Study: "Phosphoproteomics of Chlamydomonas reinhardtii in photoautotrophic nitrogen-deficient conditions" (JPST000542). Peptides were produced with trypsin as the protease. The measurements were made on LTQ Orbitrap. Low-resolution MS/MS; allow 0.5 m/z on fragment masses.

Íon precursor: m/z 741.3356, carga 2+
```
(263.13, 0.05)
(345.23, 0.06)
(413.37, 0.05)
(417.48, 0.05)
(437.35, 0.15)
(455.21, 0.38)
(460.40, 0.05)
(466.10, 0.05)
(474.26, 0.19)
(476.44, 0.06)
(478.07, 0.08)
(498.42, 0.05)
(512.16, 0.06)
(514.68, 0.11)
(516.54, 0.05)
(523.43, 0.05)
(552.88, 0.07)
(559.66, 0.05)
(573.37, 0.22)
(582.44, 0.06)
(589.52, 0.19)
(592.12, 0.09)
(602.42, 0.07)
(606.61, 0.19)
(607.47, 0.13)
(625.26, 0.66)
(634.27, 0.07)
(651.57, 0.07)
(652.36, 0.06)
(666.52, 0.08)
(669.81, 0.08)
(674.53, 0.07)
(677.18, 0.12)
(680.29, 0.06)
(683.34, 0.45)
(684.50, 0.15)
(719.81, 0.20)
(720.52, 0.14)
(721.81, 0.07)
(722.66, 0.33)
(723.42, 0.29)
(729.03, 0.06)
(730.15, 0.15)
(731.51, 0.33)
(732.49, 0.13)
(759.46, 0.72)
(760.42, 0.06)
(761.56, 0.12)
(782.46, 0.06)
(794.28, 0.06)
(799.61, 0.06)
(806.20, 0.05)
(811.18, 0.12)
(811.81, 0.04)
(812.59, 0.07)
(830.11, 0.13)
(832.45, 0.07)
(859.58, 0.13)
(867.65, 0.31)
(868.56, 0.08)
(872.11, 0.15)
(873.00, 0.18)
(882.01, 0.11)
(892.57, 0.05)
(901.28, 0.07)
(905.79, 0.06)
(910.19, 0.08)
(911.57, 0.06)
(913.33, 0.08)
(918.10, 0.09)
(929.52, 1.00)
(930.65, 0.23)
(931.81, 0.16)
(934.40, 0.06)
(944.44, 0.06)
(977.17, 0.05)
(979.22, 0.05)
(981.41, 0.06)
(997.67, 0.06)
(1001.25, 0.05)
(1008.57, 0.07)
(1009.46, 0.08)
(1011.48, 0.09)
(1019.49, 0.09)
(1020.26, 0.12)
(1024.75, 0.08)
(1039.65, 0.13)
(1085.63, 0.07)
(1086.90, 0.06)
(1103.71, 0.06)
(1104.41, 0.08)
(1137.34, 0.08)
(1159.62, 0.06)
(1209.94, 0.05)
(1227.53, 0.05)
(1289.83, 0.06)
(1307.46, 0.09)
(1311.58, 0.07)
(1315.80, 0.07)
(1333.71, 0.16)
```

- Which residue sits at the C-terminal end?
  Arginine, symbol R.

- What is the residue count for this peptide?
  15 amino acid residues.

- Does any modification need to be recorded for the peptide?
  Affirmative: phosphorylation on S4.

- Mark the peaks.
  y3 +VAR (345.23), y4 +E (474.26), y5 +V (573.37), y7 +GE (759.46), y9 +GL (929.52), y11 +GV (1085.63), b11 (1008.57), b14 +EVA (1307.46), y9-H2O (911.57), b6-H3PO4 (455.21), b7-H3PO4 (512.16), b7-H2O (592.12), b8-H3PO4 (625.26), y7 isotope (760.42), y9 isotope (930.65)

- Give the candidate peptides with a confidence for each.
  DGGS(ph)GVGLGEVEVAR, secure, 99%